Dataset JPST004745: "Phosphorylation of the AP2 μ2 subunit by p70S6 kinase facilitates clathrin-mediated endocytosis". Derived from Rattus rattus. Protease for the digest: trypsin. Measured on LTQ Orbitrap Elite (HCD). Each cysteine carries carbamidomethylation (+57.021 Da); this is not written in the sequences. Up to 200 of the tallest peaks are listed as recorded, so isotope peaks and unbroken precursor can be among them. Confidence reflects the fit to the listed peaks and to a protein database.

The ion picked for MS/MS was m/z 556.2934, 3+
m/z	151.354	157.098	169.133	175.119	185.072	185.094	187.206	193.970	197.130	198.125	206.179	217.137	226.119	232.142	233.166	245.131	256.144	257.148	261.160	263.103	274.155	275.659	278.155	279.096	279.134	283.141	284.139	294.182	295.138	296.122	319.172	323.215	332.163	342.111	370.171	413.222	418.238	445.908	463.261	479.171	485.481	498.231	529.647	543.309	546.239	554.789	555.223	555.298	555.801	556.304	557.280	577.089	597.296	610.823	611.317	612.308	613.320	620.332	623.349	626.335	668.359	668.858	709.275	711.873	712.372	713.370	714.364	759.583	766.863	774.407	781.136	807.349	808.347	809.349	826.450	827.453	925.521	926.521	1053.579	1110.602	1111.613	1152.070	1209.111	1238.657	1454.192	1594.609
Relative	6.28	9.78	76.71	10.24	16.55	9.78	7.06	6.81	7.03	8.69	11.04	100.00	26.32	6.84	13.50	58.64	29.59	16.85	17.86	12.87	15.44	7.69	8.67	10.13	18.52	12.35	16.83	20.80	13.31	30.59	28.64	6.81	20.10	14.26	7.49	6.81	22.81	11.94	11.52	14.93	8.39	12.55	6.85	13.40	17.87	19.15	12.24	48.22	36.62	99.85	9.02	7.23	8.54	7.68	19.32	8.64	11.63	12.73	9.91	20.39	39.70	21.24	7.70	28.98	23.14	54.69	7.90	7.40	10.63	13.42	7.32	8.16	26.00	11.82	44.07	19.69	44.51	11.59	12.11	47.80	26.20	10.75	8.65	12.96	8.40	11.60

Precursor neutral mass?
1665.858 Da, i.e. (m/z − 1.00728) × 3.

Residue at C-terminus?
Arginine, i.e. R.

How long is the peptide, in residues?
Residues: 16.

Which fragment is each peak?
y1+ +R (175.119) | y2+ +G (232.142) | y3+ +S (319.172) | y4+ +V (418.238) | y5++ +H (278.155) | y6+ +A (626.335) | y7+ +S (713.370) | y8+ +L (826.450) | y9+ +V (925.521) | y9++ (463.261) | y10+ +Q (1053.579) | y11+ +G (1110.602) | y12+ +Q (1238.657) | y13++ +P (668.359) | y13+++ (445.908) | y14++ +S (711.873) | b2+ +LM (245.131) | b3+ +S (332.163) | y12-H2O++ (610.823) | y12-NH3++ (611.317) | a2+ (217.137) | internal PQ-CO (198.125) | internal PQ (226.119) | internal PQG (283.141) | internal SPQG (370.171) | internal PQGQVL (623.349) | y13++ M+1 (668.858) | y14++ M+1 (712.372) | y8+ M+1 (827.453) | y9+ M+1 (926.521) | y11+ M+1 (1111.613)

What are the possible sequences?
LMSPQGQVLSAHVSGR
Confidence: confident, 99%